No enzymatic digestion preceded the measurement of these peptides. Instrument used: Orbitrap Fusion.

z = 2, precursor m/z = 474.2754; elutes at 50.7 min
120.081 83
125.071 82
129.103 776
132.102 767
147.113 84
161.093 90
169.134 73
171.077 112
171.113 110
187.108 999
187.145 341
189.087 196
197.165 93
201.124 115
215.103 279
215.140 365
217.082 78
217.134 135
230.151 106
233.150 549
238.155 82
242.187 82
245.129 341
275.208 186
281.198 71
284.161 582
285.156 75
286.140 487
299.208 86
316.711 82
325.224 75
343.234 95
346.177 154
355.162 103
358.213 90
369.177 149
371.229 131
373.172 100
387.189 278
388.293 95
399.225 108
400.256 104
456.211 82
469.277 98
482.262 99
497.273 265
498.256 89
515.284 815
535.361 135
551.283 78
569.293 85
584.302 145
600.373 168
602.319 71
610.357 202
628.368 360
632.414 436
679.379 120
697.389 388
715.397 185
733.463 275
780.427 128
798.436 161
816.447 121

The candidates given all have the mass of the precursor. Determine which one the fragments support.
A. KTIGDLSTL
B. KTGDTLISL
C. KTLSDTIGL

Answer: A
The number of matched b and y ions is 9 for A, 3 for B and 4 for C.

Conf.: 0.99
Assigned peaks: 515.284 (b5), 132.102 (y1), 233.150 (y2), 286.140 (int. IGD), 697.389 (b7-H2O), 215.140 (y2-H2O), 628.368 (b6), 387.189 (int. TIGD), 497.273 (b5-H2O), 610.357 (b6-H2O), 715.397 (b7), 600.373 (a6), 798.436 (b8-H2O), 816.447 (b8), 399.225 (int. IGDL), 230.151 (b2), 400.256 (b4), 373.172 (int. GDLS), 343.234 (b3), 498.256 (b5-NH3), 325.224 (b3-H2O)